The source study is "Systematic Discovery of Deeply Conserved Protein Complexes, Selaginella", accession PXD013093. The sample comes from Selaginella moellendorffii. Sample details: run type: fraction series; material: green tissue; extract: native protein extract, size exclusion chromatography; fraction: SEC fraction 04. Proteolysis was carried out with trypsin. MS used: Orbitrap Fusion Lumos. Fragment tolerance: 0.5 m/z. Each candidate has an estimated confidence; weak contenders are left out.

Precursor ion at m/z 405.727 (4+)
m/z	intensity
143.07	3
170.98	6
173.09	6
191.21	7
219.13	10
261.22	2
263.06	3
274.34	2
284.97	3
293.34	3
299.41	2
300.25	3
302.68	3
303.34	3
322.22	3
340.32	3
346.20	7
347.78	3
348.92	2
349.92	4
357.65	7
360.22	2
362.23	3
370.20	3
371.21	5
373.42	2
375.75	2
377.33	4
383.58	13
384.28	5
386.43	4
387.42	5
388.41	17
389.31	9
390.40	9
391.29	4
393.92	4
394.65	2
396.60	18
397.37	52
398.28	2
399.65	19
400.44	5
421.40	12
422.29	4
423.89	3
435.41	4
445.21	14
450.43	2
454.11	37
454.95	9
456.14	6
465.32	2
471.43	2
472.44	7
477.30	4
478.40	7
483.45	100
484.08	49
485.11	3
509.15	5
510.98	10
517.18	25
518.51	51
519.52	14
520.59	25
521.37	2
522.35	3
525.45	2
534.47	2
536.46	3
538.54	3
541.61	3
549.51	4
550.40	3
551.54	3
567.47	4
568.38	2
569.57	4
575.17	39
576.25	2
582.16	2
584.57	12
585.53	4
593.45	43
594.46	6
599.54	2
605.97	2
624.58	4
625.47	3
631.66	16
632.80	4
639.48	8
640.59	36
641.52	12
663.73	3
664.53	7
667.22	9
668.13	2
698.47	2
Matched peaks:
522.35	y4
454.11	y7++
518.51	y8++
575.17	y9++
383.58	y9+++
631.66	y10++
421.40	y10+++
483.45	y12+++
517.18	y13+++
173.09	b2
667.22	y11++ or b12++
Matches:
* ATDALLEEVRPHIR, probability 98%
Mods: none; Theoretical neutral mass: 1618.8791 Da; Bond coverage: 7 of 13; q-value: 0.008; Neutral mass: 1618.879 Da